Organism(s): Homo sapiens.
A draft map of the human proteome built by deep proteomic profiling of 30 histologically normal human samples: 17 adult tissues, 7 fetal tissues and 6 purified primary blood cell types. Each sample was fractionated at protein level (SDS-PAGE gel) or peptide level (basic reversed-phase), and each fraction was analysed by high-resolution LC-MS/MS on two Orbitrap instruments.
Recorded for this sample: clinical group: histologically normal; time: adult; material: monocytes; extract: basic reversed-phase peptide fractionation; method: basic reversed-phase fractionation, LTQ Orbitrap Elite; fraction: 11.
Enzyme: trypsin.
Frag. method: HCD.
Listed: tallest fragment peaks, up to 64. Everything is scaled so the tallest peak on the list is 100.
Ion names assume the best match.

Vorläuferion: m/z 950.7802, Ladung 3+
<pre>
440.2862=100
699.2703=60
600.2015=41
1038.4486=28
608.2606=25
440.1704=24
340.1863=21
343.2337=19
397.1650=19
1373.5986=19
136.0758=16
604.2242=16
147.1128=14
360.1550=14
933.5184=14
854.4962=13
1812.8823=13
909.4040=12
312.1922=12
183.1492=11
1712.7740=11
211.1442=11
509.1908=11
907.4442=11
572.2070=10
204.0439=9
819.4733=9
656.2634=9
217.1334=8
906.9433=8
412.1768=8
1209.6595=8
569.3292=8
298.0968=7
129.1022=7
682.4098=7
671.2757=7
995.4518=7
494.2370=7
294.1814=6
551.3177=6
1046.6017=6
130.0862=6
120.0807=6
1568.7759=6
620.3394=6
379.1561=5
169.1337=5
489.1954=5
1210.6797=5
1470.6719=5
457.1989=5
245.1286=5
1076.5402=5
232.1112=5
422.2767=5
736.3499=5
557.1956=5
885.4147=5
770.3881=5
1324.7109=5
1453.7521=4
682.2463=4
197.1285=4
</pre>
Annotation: y4 (440.2862), b5 (699.2703), b4 (600.2015), b8 (1038.4486), b3 (440.1704), int(PLE) (340.1863), y3 (343.2337), int(VHC(+57.02)) (397.1650), immonium Y (136.0758), int(PFDED) (604.2242), y1 (147.1128), int(PFD) (360.1550), y8 (933.5184), y15 (1812.8823), b7 (909.4040), int(PL-CO) (183.1492), int(PL) (211.1442), y15(2+) 13C (907.4442), a4 (572.2070), b1 (204.0439), y7 (819.4733), int(PF-CO) (217.1334), y15(2+) (906.9433), a3 (412.1768), y10 (1209.6595), y5 (569.3292), int(HC(+57.02)) (298.0968), y1-H2O (129.1022), y6 (682.4098), a5 (671.2757), int(NHLE) (494.2370), int(PPV) (294.1814), y5-H2O (551.3177), y9 (1046.6017), y1-NH3 (130.0862), immonium F (120.0807), int(VP-CO) (169.1337), int(EPFD) (489.1954), int(PF) (245.1286), y18(2+) (1076.5402), y4-H2O (422.2767), int(VP) (197.1285)
ID: (+43.01)-C(+57.02)VHC(+57.02)VPLEPFDEDYLNHLEPPVK, probability 99%
Modified residues: carbamylation on the N-terminus, carbamidomethylation on C1 and carbamidomethylation on C4
Calculated mass: 2849.3153 Da
Cleavages seen: 15 of 22
From protein: Nuclear protein localization protein 4 homolog (NPLOC4, Q8TAT6)
Location: 138-160
Observed mass: 2849.319 Da